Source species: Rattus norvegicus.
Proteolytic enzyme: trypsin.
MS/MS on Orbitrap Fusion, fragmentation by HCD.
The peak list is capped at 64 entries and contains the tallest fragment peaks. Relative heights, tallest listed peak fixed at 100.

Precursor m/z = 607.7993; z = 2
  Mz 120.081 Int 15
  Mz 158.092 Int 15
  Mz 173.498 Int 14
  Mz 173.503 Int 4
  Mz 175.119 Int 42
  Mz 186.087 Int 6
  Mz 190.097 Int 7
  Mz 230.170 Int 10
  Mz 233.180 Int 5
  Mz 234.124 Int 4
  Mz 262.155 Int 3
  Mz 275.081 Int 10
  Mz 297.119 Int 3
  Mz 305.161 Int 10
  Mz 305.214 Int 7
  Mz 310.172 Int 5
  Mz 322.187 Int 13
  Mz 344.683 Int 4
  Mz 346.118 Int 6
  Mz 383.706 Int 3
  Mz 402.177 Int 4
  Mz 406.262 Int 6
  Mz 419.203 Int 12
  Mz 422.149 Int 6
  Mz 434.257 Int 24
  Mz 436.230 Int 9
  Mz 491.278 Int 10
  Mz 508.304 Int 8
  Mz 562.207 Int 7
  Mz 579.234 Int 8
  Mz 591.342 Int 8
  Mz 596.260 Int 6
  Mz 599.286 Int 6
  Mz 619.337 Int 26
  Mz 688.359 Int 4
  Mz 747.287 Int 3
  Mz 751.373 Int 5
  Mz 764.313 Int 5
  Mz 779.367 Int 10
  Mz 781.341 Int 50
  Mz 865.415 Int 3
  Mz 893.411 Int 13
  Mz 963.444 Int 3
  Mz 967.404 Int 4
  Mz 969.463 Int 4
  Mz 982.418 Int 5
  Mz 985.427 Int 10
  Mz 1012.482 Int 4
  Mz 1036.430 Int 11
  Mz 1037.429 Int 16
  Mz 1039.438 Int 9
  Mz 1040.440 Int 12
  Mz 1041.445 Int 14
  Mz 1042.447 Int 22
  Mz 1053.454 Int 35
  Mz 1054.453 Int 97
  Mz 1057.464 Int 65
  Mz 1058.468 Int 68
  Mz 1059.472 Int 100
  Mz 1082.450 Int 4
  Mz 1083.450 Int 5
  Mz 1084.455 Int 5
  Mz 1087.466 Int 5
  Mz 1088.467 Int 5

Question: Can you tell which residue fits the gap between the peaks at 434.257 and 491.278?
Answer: Difference 57.021, in line with glycine (G) (residue mass 57.021).

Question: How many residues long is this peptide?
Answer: Residues: 7.

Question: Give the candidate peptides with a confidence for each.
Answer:
* [TMTpro]-EGQC[Carbamidomethyl]NFR (99%)

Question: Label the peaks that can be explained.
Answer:
F immonium	120.081
y1-17	158.092
y1	175.119
y2-17	305.161
tag ion	305.214
y2	322.187
int. GQC[Carbamidomethyl]	346.118
a1	406.262
y3-17	419.203
int. C[Carbamidomethyl]NF	422.149
b1	434.257
y3	436.230
b2	491.278
y4-17	579.234
a3	591.342
y4	596.260
p-17^2	599.286
b3	619.337
a4	751.373
y6-17	764.313
b4	779.367
y6	781.341
a5	865.415
b5	893.411

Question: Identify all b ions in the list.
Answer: b1, b2, b3, b4 and b5.

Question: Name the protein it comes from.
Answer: Neural cell adhesion molecule L1 (L1cam, Q05695), residues 1039 to 1045; the same sequence is also encoded elsewhere (other genes: 1).